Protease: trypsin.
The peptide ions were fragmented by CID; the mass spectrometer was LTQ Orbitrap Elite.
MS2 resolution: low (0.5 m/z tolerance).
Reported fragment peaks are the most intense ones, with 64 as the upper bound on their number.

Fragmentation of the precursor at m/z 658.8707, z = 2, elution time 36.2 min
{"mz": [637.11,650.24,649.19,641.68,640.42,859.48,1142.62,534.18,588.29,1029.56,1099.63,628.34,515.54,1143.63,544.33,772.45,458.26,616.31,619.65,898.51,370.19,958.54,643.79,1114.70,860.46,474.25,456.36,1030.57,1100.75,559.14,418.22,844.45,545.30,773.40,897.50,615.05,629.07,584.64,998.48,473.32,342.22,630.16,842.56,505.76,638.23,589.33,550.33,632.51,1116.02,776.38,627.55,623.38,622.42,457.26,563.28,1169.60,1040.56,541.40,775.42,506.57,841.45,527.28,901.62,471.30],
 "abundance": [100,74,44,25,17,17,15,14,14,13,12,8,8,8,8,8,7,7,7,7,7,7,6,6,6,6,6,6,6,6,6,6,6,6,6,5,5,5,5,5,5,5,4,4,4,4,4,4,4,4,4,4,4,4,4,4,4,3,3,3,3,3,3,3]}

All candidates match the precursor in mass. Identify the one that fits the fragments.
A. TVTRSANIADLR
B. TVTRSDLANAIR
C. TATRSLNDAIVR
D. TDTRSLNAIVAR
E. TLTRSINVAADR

Answer: B, TVTRSDLANAIR. Series b and y, matched ions: 11 for A, 13 for B, 4 for C, 7 for D and 2 for E.

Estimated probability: 99%
Explained peaks: 473.32 = y_4+; 544.33 = y_5+ +A; 772.45 = y_7+ +DL; 859.48 = y_8+ +S; 458.26 = b_4+; 844.45 = b_8+; 958.54 = b_9+ +N; 1029.56 = b_10+ +A; 515.54 = b_10++; 1142.62 = b_11+ +I; 342.22 = y_3-NH3+; 456.36 = y_4-NH3+; 640.42 = y_6-NH3+; 841.45 = y_8-H2O+; 1099.63 = y_10-NH3+; 650.24 = p-H2O++; 860.46 = y_8+ isotope; 1030.57 = b_10+ isotope; 1100.75 = y_10-NH3+ isotope; 1143.63 = b_11+ isotope